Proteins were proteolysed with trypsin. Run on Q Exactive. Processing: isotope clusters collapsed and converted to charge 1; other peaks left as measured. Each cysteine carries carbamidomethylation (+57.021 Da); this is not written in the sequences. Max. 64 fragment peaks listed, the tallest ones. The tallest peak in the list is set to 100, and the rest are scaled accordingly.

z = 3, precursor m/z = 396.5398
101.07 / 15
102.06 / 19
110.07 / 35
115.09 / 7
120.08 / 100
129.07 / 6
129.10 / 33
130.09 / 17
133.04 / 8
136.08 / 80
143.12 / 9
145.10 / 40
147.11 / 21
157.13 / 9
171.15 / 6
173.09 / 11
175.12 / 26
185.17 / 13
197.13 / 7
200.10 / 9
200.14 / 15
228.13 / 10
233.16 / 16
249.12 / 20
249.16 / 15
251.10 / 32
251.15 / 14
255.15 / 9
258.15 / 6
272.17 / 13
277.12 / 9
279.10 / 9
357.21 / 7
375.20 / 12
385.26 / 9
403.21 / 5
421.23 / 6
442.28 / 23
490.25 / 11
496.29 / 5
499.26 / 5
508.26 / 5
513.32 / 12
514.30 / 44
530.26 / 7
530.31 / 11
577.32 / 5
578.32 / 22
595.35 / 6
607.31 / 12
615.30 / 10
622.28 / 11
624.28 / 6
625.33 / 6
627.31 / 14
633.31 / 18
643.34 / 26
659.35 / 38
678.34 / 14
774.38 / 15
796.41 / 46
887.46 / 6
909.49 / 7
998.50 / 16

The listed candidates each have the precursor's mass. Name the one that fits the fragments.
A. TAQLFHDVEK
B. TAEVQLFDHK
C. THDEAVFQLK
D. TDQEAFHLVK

Option: A; peptide: TAQLFHDVEK. b and y ions matched to peaks: 7 for A, 5 for B, 1 for C and 1 for D.

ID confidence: 99%
Fragment matches:
* 101.07 = Imm-Q
* 102.06 = Imm-E
* 110.07 = Imm-H
* 120.08 = Imm-F
* 129.10 = y1-H2O
* 130.09 = y1-NH3
* 145.10 = a2
* 147.11 = y1
* 173.09 = b2
* 258.15 = y2-H2O
* 357.21 = y3-H2O
* 490.25 = y4
* 499.26 = y8-H2O++
* 508.26 = y8++
* 627.31 = y5
* 774.38 = y6
* 887.46 = y7
* 998.50 = y8-NH3